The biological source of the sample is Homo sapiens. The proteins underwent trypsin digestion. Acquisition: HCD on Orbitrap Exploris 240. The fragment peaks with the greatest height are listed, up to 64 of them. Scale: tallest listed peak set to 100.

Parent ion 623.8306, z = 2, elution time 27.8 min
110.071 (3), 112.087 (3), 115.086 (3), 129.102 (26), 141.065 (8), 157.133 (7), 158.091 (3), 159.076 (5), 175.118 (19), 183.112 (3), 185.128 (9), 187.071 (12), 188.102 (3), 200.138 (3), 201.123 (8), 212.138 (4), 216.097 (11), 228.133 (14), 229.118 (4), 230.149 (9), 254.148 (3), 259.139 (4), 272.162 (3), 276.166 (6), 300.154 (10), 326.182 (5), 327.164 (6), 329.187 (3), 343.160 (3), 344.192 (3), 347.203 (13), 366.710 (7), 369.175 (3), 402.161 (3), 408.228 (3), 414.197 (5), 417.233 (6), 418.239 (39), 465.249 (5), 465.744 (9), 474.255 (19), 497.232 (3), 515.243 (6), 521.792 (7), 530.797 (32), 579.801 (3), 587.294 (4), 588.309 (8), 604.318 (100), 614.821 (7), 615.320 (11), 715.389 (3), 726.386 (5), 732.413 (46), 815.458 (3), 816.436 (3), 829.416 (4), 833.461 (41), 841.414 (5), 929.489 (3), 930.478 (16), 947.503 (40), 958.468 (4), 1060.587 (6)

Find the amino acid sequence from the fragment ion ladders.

Converting the precursor at m/z 623.8306 (2+) to neutral mass gives 1245.647 Da.

y ions, from the C-terminus, starting at water plus a proton (19.018):
y1 175.118: +156.100 = R
y2 276.166: +101.048 = T
y3 347.203: +71.037 = A
y4 418.239: +71.036 = A
y5 604.318: +186.079 = W
y6 732.413: +128.095 = K
y7 833.461: +101.048 = T
y8 947.503: +114.042 = N
y9 1060.587: +113.084 = L/I
How far from the last y ion to MH+? 186.07 = a gap (could be W, or A + D, or E + G, in either order)

b-ion ladder, read starting at the N-terminus, from a single proton (1.007):
b? 187.071: +186.064 = a gap (could be W, or A + D, or E + G, in either order)
b? 300.154: +113.083 = L/I
b? 414.197: +114.043 = N
b? 515.243: +101.046 = T
b? 829.416: +314.173 = a gap (could be K + W, in either order)

Reading, N- to C-terminus: [186.064 Da]LNTKWAATR (unresolved stretches are given as masses). Leu and Ile weigh the same, so both are written L.

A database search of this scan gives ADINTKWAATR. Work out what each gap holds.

186.064 Da is AD, whose residues add up to 186.064.
Whole peptide: calculated 1245.647 Da, measured 1245.647.

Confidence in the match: 0.99
Identified fragments:
m/z 175.118: y_1+
m/z 276.166: y_2+
m/z 347.203: y_3+
m/z 418.239: y_4+
m/z 604.318: y_5+
m/z 732.413: y_6+
m/z 366.710: y_6++
m/z 833.461: y_7+
m/z 417.233: y_7++
m/z 947.503: y_8+
m/z 474.255: y_8++
m/z 1060.587: y_9+
m/z 530.797: y_9++
m/z 588.309: y_10++
m/z 187.071: b_2+
m/z 300.154: b_3+
m/z 414.197: b_4+
m/z 515.243: b_5+
m/z 829.416: b_7+
m/z 158.091: y_1-NH3+
m/z 259.139: y_2-NH3+
m/z 587.294: y_5-NH3+
m/z 715.389: y_6-NH3+
m/z 816.436: y_7-NH3+
m/z 408.228: y_7-H2O++
m/z 929.489: y_8-H2O+
m/z 930.478: y_8-NH3+
m/z 465.249: y_8-H2O++
m/z 465.744: y_8-NH3++
m/z 521.792: y_9-H2O++
m/z 579.801: y_10-NH3++
m/z 497.232: b_5-H2O+
m/z 159.076: a_2+
m/z 272.162: a_3+
m/z 614.821: precursor-H2O++
m/z 615.320: precursor-NH3++
m/z 188.102: int. NT-CO
m/z 200.138: int. IN-CO
m/z 201.123: int. DI-CO
m/z 212.138: int. TK-H2O
m/z 216.097: int. NT
m/z 228.133: int. IN
m/z 229.118: int. DI
m/z 230.149: int. TK
m/z 326.182: int. NTK-H2O
m/z 343.160: int. DIN
m/z 344.192: int. NTK
m/z 112.087: imm(R-NH3)